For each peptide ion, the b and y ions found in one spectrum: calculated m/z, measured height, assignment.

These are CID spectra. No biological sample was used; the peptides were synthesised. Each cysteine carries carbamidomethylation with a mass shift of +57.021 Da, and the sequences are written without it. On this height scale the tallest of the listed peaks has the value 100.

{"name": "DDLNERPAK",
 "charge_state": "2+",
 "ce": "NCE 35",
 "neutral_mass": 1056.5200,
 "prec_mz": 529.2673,
 "MZ": [218.150,231.061,236.156,300.677,315.203,344.145,357.698,372.170,414.240,420.696,456.215,458.188,471.304,471.754,587.231,600.346,714.389,743.332,827.473,840.385,911.422,942.500],
 "int": [1.3,5.5,0.1,0.6,15.3,4.6,5.3,0.9,100.0,1.6,2.1,3.5,74.8,74.8,8.1,16.5,36.9,18.6,6.1,0.8,14.6,0.3],
 "ann": ["y2","b2","y4^2+","y5^2+","y3","b3","y6^2+","b6^2+","y7^2+","b7^2+","b8^2+","b4","y4","y8^2+","b5","y5","y6","b6","y7","b7","b8","y8"]}

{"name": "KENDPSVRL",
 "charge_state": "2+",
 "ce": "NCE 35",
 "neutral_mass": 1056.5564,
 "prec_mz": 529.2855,
 "MZ": [244.111,258.145,286.182,288.203,336.153,343.695,372.188,387.271,400.717,463.738,465.238,474.303,487.215,571.356,584.267,671.299,686.383,770.368,800.426,926.469,929.469],
 "int": [0.2,1.7,0.5,1.6,0.1,0.1,1.2,0.8,0.2,6.1,0.3,1.3,59.7,100.0,0.2,0.5,2.8,1.4,12.3,0.1,17.9],
 "ann": ["b4^2+","b2","y5^2+","y2","b6^2+","y6^2+","b3","y3","y7^2+","b8^2+","y8^2+","y4","b4","y5","b5","b6","y6","b7","y7","b8","y8"]}

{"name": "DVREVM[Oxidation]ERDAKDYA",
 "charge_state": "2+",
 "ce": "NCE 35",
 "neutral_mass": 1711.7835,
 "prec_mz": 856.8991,
 "MZ": [253.118,368.145,371.204,438.200,484.228,496.240,500.246,516.251,557.745,567.277,573.764,599.315,607.280,609.283,673.330,682.304,730.844,746.350,749.851,799.386,812.375,838.405,875.393,967.448,1031.494,1114.483,1146.521,1213.552,1217.558,1342.594,1460.680],
 "int": [0.3,0.5,0.8,0.2,3.4,1.5,1.2,2.4,0.6,8.2,6.1,2.6,15.7,1.7,19.9,4.9,69.2,2.3,7.6,100.0,20.2,44.8,3.2,2.5,2.2,1.1,3.9,0.6,0.5,1.0,0.1],
 "ann": ["y2","y3","b3","b7^2+","y8^2+","y4","b4","b8^2+","y9^2+","y5","b9^2+","b5","y10^2+","b10^2+","b11^2+","y6","b12^2+","b6","y12^2+","y13^2+","b13^2+","y7","b7","y8","b8","y9","b9","y10","b10","y11","b12"]}

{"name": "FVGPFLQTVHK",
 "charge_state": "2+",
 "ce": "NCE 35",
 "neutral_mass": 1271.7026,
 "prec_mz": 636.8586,
 "MZ": [247.144,284.172,304.166,363.219,383.240,401.218,436.753,484.288,485.279,513.790,548.287,563.324,563.806,612.346,661.371,725.430,789.429,872.499,890.477,969.552,989.545,1026.573,1125.641,1126.604],
 "int": [5.9,4.3,3.7,0.3,2.0,1.1,0.8,8.3,25.7,100.0,3.1,10.9,10.9,10.7,4.5,10.1,3.4,3.9,2.4,11.5,4.5,33.0,0.5,9.7],
 "ann": ["b2","y2","b3","y6^2+","y3","b4","y7^2+","y4","y8^2+","y9^2+","b5","y10^2+","b10^2+","y5","b6","y6","b7","y7","b8","y8","b9","y9","y10","b10"]}

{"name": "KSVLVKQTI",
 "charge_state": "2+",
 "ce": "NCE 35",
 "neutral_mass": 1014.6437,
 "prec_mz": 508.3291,
 "MZ": [216.134,233.150,245.155,264.181,315.203,328.229,361.208,392.258,428.287,442.782,444.282,489.303,527.355,588.372,655.450,701.456,783.509,800.524,884.556,887.556],
 "int": [9.4,29.8,0.4,2.6,10.7,1.2,13.5,7.6,29.3,34.9,2.3,88.5,82.4,47.3,48.5,38.7,37.5,35.8,3.5,100.0],
 "ann": ["b2","y2","y4^2+","b5^2+","b3","b6^2+","y3","b7^2+","b4","b8^2+","y8^2+","y4","b5","y5","b6","y6","b7","y7","b8","y8"]}

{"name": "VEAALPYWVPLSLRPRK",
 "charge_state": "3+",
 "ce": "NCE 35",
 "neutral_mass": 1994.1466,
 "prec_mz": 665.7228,
 "MZ": [229.118,300.155,335.230,371.193,378.746,400.267,435.288,483.814,484.277,533.348,556.368,581.329,626.388,669.452,707.919,744.393,756.446,756.484,798.451,812.988,848.506,869.568,884.025,925.028,930.472,948.546,966.621,1029.540,1126.593],
 "int": [3.0,2.9,0.1,2.8,0.1,0.1,0.1,0.5,12.6,1.0,0.1,0.3,1.8,0.1,1.1,0.3,100.0,100.0,0.1,15.6,9.7,0.2,37.2,0.1,0.4,2.1,0.1,0.2,0.1],
 "ann": ["b2","b3","y5^2+","b4","y6^2+","y3","y7^2+","y8^2+","b5","y9^2+","y4","b6","y10^2+","y5","y11^2+","b7","y12^2+","y6","b14^2+","y13^2+","y14^2+","y7","y15^2+","b16^2+","b8","y16^2+","y8","b9","b10"]}

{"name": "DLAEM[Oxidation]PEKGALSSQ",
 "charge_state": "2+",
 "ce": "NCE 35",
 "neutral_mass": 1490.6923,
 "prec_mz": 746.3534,
 "MZ": [229.118,234.108,300.155,321.140,410.214,429.198,434.225,458.740,465.715,494.226,505.262,529.745,532.258,562.283,576.233,586.287,596.779,629.803,632.298,673.286,673.319,688.840,690.378,802.329,819.421,916.473,930.424,987.445,1058.482,1063.509,1171.566,1192.551,1258.598,1263.589,1345.630,1376.673],
 "int": [2.3,11.2,4.2,21.2,0.2,6.6,11.3,1.9,0.2,0.9,2.0,4.3,5.1,8.2,29.5,8.4,9.9,6.5,25.5,10.1,10.1,5.2,11.4,7.1,1.3,86.2,8.1,3.9,35.7,23.1,100.0,4.3,46.3,2.3,28.5,0.1],
 "ann": ["b2","y2","b3","y3","y8^2+","b4","y4","y9^2+","b8^2+","b9^2+","y5","b10^2+","y10^2+","y6","b5","b11^2+","y11^2+","b12^2+","y12^2+","b6","b13^2+","y13^2+","y7","b7","y8","y9","b8","b9","b10","y10","b11","y11","b12","y12","b13","y13"]}

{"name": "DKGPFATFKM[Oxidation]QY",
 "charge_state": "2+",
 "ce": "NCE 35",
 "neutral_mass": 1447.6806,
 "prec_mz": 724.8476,
 "MZ": [244.129,301.151,310.140,359.182,398.203,417.197,452.715,457.175,526.250,545.272,570.281,574.776,585.270,603.287,616.309,634.311,667.334,717.357,732.339,833.386,864.425,904.423,992.520,1051.492,1139.555,1148.544,1205.566,1267.614],
 "int": [8.7,5.0,6.5,3.9,1.6,1.6,1.1,20.5,3.6,11.1,9.2,5.2,28.3,18.2,45.0,65.6,100.0,14.0,14.5,43.7,21.7,25.6,40.8,6.1,10.5,20.5,51.7,1.5],
 "ann": ["b2","b3","y2","b7^2+","b4","y6^2+","y7^2+","y3","y8^2+","b5","b10^2+","y9^2+","y4","y10^2+","b6","b11^2+","y11^2+","b7","y5","y6","b8","y7","b9","y8","b10","y9","y10","b11"]}

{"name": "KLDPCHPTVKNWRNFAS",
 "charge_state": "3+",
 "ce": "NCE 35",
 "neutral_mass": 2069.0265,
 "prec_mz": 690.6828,
 "MZ": [242.186,324.155,357.213,376.181,438.198,454.266,475.232,511.762,524.766,561.296,588.813,594.299,611.820,614.297,645.835,660.346,728.876,738.874,751.356,780.379,808.891,816.925,848.408,857.418,873.946,894.422,914.931,947.481,949.456,971.473,982.999,1022.517,1048.524,1121.585,1176.619,1222.633,1290.662,1319.686,1456.744],
 "int": [1.0,0.2,11.2,0.7,2.4,0.5,1.6,1.6,1.2,1.5,3.4,2.4,1.0,1.2,2.1,9.4,4.2,0.5,8.9,3.9,2.5,1.2,13.4,100.0,0.6,10.3,23.4,0.7,1.1,27.3,1.0,4.3,1.9,1.6,0.3,0.7,0.1,3.6,0.3],
 "ann": ["b2","y3","b3","b6^2+","y4","b4","b8^2+","y8^2+","b9^2+","y9^2+","b10^2+","y5","y10^2+","b5","b11^2+","y11^2+","y12^2+","b12^2+","b6","y6","y13^2+","b13^2+","b7","y14^2+","b14^2+","y7","y15^2+","b15^2+","b8","y16^2+","b16^2+","y8","b9","y9","b10","y10","b11","y11","y12"]}

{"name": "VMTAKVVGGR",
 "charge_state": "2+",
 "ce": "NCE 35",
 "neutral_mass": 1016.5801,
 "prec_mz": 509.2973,
 "MZ": [175.119,231.116,232.140,244.153,266.152,289.162,308.200,332.164,343.719,365.220,388.230,393.731,394.243,403.201,459.763,487.299,531.296,615.394,630.364,686.431,729.433,786.454,787.478,843.476,918.519],
 "int": [7.5,14.8,4.4,15.3,1.1,22.2,9.6,15.2,7.9,1.3,56.1,0.9,88.3,19.5,35.4,100.0,8.8,45.9,22.5,32.6,11.8,4.6,72.1,3.5,2.0],
 "ann": ["y1","b2","y2","y5^2+","b5^2+","y3","y6^2+","b3","y7^2+","b7^2+","y4","b8^2+","y8^2+","b4","y9^2+","y5","b5","y6","b6","y7","b7","b8","y8","b9","y9"]}

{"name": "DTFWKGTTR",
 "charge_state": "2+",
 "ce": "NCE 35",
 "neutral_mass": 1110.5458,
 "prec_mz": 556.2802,
 "MZ": [175.119,217.082,276.167,281.669,339.666,364.150,368.177,377.214,418.701,434.236,448.243,498.767,550.230,562.331,678.325,735.346,748.410,836.394,895.478,937.441,996.526],
 "int": [5.4,3.6,2.7,1.5,0.1,9.0,0.1,5.9,0.9,100.0,40.8,70.0,2.4,60.7,0.6,1.6,54.6,1.0,10.3,1.4,0.1],
 "ann": ["y1","b2","y2","y5^2+","b5^2+","b3","b6^2+","y3","b7^2+","y4","y7^2+","y8^2+","b4","y5","b5","b6","y6","b7","y7","b8","y8"]}

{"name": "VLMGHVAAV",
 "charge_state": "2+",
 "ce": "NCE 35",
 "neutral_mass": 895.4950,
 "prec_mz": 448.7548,
 "MZ": [189.123,213.160,260.160,277.158,319.178,342.679,344.200,354.697,359.229,390.215,399.221,401.222,496.288,538.281,553.309,637.349,684.350,708.386,779.423,797.434],
 "int": [15.1,36.7,2.7,0.9,2.4,8.7,3.3,3.9,2.9,69.3,22.2,1.5,2.9,4.7,14.3,7.5,100.0,26.7,60.8,8.4],
 "ann": ["y2","b2","y3","y6^2+","b6^2+","y7^2+","b3","b7^2+","y4","b8^2+","y8^2+","b4","y5","b5","y6","b6","y7","b7","b8","y8"]}

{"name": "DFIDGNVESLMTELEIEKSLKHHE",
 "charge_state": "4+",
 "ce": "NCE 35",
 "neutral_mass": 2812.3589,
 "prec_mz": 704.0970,
 "MZ": [250.801,263.103,285.119,293.500,332.182,336.514,374.208,376.187,417.223,422.178,439.746,491.214,504.267,548.235,550.273,560.809,575.294,625.330,662.278,663.357,681.872,685.014,718.037,746.394,750.389,756.051,761.346,796.918,798.070,813.400,843.756,862.438,878.484,889.443,890.389,918.980,962.496,977.421,1007.527,1027.017,1032.496,1076.551,1090.505,1120.611,1132.554,1133.573,1162.083,1219.597,1221.546,1322.593,1491.780,1806.847],
 "int": [0.6,66.4,2.3,0.3,1.7,0.4,0.6,27.5,0.5,2.4,1.9,10.3,1.3,2.3,1.9,3.1,3.4,4.0,5.2,3.7,8.3,22.6,15.2,5.1,4.1,20.1,2.9,17.1,7.2,7.9,3.5,19.9,4.6,7.6,5.6,16.8,43.6,1.5,1.3,100.0,0.9,23.8,1.5,0.4,1.0,3.5,12.7,4.8,1.2,0.1,0.1,0.1],
 "ann": ["y6^3+","b2","y2","y7^3+","y5^2+","y8^3+","y9^3+","b3","y10^3+","y3","y7^2+","b4","y8^2+","b5","y4","y9^2+","y14^3+","y10^2+","b6","y5","y11^2+","y17^3+","y18^3+","y12^2+","y6","y19^3+","b7","y13^2+","b21^3+","y21^3+","b22^3+","y14^2+","y7","b23^3+","b8","y15^2+","y16^2+","b9","y8","y17^2+","b18^2+","y18^2+","b10","y9","b20^2+","y19^2+","y20^2+","y21^2+","b11","b12","y12","b16"]}